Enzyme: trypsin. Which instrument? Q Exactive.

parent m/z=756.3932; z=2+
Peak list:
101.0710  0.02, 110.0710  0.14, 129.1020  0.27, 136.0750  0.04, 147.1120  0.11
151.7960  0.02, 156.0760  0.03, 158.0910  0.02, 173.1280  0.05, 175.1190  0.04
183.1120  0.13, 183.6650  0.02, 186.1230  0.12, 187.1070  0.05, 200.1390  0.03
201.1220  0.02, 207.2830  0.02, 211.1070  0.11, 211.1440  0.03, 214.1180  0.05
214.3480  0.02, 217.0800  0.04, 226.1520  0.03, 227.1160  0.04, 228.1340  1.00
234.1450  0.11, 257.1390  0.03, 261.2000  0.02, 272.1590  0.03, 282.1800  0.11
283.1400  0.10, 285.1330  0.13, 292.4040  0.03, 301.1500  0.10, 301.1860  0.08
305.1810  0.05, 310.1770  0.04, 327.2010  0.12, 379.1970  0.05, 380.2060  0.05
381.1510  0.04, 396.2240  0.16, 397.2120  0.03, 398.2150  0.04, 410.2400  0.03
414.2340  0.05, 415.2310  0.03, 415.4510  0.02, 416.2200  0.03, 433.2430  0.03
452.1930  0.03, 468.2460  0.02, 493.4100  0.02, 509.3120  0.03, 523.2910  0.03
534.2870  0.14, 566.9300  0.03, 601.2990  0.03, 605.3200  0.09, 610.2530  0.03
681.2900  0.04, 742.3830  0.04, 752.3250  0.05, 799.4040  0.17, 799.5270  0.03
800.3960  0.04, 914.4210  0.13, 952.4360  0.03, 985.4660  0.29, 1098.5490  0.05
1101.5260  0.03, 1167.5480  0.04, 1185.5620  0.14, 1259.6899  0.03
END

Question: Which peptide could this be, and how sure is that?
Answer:
1. LNVSIADGHATQASK [0.99]

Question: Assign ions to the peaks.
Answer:
ion	m/z
imm. Q	101.0710
imm. H	110.0710
y1-H2O	129.1020
y1	147.1120
SI-CO internal	173.1280
SI-H2O internal	183.1120
NV-CO internal	186.1230
VS internal	187.1070
a2	200.1390
SI internal	201.1220
b2-NH3	211.1070
NV internal	214.1180
b2	228.1340
y2	234.1450
SIA internal	272.1590
NVS-H2O internal	283.1400
NVS internal	301.1500
y3	305.1810
b3-NH3	310.1770
b3	327.2010
ADGH internal	381.1510
b4-H2O	396.2240
b4-NH3	397.2120
b4	414.2340
y4-H2O	415.2310
y4	433.2430
b5-H2O	509.3120
y5	534.2870
y6	605.3200
y7	742.3830
y8	799.4040
y9	914.4210
y10	985.4660
y11	1098.5490

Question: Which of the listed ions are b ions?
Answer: b2, b3 and b4.